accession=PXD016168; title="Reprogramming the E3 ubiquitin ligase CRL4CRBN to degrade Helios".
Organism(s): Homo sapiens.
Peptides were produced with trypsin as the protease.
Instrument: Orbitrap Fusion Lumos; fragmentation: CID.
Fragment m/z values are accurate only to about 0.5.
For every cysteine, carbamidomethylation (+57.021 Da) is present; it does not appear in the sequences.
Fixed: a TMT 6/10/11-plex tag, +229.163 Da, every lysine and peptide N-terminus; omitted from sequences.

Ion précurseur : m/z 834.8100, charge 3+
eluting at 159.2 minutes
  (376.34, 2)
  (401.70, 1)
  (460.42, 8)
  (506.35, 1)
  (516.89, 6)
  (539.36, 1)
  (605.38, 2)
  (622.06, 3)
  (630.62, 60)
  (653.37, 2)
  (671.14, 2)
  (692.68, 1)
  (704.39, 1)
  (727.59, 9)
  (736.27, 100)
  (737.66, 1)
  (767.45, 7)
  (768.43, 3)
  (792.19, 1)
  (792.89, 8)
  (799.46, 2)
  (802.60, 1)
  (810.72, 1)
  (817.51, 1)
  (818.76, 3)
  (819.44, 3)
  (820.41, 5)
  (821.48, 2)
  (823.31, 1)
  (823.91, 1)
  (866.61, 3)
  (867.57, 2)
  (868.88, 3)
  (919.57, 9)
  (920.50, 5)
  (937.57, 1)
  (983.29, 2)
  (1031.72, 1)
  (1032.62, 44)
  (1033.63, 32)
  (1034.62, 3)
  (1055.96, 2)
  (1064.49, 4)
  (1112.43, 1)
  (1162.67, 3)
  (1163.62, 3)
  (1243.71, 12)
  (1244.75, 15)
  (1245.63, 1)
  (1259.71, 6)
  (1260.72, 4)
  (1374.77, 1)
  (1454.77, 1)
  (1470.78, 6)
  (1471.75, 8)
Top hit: YIVSQVLPNPPQAVNNYK
Reliability: 99%
PTMs: only the fixed ones | Formula: C110[13C]8H186N26[15N]2O31 | Monoisotopic mass: 2501.4048 Da | Backbone bonds with an ion: 10 of 17 | From protein: Spindle and kinetochore-associated protein 3 (SKA3, Q8IX90) | Protein positions: 166-183 | Protein's organism: Homo sapiens
Explained peaks: 376.34: y1+, 460.42: b6++ or y6-H2O++, 506.35: b2+, 605.38: b3+, 630.62: y9++, 671.14: b10++, 727.59: y11-NH3++, 736.27: y11++, 767.45: y4+, 768.43: y4+ M+1, 792.89: y12++, 819.44: b13++, 820.41: b5+, 821.48: b5+ M+1, 866.61: y5+, 867.57: y5+ M+1, 919.57: b6+, 1032.62: b7+, 1033.63: b7+ M+1, 1162.67: y8+, 1243.71: b9+, 1259.71: y9+, 1260.72: y9+ M+1, 1470.78: y11+